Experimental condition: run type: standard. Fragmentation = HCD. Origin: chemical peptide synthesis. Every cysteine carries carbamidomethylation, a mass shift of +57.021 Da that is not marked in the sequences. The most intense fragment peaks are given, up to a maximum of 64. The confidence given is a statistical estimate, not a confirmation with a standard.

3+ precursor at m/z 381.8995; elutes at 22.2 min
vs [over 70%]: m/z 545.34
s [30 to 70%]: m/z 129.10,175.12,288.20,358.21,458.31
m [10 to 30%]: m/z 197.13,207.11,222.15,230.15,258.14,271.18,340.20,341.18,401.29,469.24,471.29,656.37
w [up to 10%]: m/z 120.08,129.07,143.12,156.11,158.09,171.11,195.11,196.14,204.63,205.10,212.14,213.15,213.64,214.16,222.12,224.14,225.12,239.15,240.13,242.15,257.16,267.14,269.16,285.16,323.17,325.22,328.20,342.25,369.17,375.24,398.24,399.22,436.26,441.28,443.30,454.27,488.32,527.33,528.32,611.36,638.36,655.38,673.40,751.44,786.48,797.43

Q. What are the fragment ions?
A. y5 (545.34), y4 (458.31), y2 (288.20), b3 (358.21), y1 (175.12), y6-NH3 (656.37), b2 (230.15), y2-NH3 (271.18), y3 (401.29), b3-NH3 (341.18), b4 (471.29), b3-H2O (340.20), internal-SGI (258.14), y6-H2O^2+ (328.20), b2-H2O (212.14), y6 (673.40), internal-GI-CO (143.12), internal-QI-CO (214.16), y1-NH3 (158.09), y5-H2O (527.33), internal-QI (242.15), internal-SGI-H2O (240.13), y7 (786.48), y5-NH3 (528.32), internal-GI (171.11), a4 (443.30), b4-NH3 (454.27), y6-H2O (655.38), internal-KQ (257.16), y4-NH3 (441.28)

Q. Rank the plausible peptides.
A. TKQIQSGILR
Estimated confidence: very high

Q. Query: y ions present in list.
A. y1, y2, y3, y4, y5, y6 and y7.

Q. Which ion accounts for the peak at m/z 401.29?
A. At m/z 401.29 the ion is y3, which denotes the last 3 residues (ILR), charge 1+.

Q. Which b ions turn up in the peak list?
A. b2, b3 and b4.

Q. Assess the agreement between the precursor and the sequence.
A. From the calculated m/z, 381.8997, an error of -0.4 ppm follows.